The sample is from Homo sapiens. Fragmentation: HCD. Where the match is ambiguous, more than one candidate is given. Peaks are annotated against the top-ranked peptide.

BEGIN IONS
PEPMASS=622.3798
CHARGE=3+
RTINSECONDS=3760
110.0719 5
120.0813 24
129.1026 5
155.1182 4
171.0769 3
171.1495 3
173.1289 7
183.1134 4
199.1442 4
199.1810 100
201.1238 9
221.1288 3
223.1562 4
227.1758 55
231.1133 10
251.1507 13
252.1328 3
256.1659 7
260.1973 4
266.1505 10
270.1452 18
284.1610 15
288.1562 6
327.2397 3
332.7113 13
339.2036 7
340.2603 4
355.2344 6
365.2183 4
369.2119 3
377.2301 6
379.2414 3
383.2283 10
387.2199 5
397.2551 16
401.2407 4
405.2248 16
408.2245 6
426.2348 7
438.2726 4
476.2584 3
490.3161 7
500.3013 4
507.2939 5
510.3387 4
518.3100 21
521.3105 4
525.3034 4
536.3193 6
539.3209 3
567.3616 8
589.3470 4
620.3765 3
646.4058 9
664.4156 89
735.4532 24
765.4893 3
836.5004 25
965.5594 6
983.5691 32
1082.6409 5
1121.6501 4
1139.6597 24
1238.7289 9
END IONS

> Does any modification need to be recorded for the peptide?
Nope.

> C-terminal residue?
K, lysine.

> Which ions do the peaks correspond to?
y2 at 260.1973; y3 at 397.2551; y4 at 510.3387; y5 at 567.3616; y6 at 664.4156; y6^2 at 332.7113; y7 at 735.4532; y8 at 836.5004; y9 at 983.5691; y10 at 1082.6409; y11 at 1139.6597; y12 at 1238.7289; b2 at 227.1758; b3 at 340.2603; y1-18 at 129.1026; y9-18 at 965.5594; y11-18 at 1121.6501; b8-18 at 765.4893; a2 at 199.1810; int VV-28 at 171.1495; int LS-28 at 173.1289; int LS-18 at 183.1134; int VV at 199.1442; int LS at 201.1238; int LH-28 at 223.1562; int LH at 251.1507; int TAP-18 at 252.1328; int VVG at 256.1659; int TAP at 270.1452; int STV at 288.1562; int APGL at 339.2036; int VVGV at 355.2344; int LSTV at 401.2407; int PGLH at 405.2248; int PGLHL at 518.3100; immonium H at 110.0719; immonium F at 120.0813

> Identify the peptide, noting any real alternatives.
LLLSTVVGVFTAPGLHLK [99%]

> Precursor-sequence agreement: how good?
Theory gives m/z 622.3801; the error is then -0.6 ppm.

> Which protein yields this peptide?
Angiotensinogen (AGT, P01019), residues 194 to 211.

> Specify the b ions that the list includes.
b2 and b3.